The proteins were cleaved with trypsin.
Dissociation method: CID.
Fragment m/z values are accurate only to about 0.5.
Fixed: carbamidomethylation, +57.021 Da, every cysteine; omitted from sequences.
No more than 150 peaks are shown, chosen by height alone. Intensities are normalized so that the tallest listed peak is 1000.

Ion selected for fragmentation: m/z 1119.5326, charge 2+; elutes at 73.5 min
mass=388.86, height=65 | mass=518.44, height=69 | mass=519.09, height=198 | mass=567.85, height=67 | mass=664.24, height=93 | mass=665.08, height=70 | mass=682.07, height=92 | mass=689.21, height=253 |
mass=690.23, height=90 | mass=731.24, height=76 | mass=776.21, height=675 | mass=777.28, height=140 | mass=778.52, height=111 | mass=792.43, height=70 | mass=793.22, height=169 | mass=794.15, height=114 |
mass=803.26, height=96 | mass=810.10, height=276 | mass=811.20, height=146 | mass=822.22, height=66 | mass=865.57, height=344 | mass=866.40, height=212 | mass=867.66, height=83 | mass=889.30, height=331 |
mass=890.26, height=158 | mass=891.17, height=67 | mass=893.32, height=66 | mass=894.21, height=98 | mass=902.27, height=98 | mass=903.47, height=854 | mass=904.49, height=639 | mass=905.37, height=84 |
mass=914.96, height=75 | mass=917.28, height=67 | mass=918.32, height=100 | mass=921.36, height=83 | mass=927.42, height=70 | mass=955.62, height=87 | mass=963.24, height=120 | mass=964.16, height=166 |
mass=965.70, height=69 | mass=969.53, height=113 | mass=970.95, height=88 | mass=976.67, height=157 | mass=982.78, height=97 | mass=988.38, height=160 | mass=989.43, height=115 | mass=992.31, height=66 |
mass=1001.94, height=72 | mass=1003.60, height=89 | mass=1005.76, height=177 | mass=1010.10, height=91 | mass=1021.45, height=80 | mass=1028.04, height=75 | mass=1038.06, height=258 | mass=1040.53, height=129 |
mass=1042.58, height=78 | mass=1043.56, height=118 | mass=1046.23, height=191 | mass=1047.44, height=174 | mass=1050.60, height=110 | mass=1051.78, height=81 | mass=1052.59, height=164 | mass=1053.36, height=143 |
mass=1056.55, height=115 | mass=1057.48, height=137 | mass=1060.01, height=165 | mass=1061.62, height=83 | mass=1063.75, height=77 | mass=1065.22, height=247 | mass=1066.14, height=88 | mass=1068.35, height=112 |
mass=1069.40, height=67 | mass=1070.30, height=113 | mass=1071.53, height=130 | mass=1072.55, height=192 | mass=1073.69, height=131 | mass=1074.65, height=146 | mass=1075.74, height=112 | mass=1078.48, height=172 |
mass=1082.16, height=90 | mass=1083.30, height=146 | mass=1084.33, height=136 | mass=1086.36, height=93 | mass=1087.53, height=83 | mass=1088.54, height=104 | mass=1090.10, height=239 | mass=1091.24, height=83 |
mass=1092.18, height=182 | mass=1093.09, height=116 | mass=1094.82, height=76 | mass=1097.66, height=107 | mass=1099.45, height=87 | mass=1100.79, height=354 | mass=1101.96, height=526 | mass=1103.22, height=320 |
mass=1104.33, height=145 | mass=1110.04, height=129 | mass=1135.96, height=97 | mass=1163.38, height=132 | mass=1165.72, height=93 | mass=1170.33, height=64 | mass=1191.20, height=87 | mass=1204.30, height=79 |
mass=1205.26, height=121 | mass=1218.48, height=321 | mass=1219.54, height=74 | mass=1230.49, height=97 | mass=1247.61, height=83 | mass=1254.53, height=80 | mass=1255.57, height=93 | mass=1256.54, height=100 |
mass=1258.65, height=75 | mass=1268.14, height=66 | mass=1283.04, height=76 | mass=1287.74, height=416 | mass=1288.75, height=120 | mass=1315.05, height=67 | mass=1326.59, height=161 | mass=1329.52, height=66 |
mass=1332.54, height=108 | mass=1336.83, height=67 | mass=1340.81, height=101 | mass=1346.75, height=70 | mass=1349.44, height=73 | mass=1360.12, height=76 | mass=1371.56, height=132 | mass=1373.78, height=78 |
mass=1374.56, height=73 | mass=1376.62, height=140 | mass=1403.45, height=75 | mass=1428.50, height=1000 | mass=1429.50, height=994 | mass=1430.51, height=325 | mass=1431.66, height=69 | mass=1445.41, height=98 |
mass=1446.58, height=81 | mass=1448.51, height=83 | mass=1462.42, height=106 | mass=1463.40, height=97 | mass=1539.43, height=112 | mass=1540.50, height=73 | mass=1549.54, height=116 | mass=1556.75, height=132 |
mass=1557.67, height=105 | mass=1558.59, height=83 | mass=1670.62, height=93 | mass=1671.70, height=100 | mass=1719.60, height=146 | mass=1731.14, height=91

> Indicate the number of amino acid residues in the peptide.
Number of residues: 20.

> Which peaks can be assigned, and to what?
1428.50 [y14], 1429.50 [y14 M+1], 776.21 [y8], 889.30 [y9], 1218.48 [y12], 1103.22 [y11], 810.10 [b6], 689.21 [y7], 519.09 [y5], 793.22 [b6-NH3], 988.38 [y10], 1719.60 [b15], 811.20 [b6 M+1], 1104.33 [y11 M+1], 777.28 [y8 M+1], 1556.75 [y15], 1549.54 [b13], 989.43 [y10 M+1], 1557.67 [y15 M+1], 1671.70 [y16 M+1], 1086.36 [y11-NH3], 1670.62 [y16], 682.07 [b5], 690.23 [y7 M+1], 1219.54 [y12 M+1], 1349.44 [b11], 917.28 [y17++], 992.31 [a8]

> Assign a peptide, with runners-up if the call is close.
FQEYNQPLDDVLSGLGEGEK
Reliability: 99%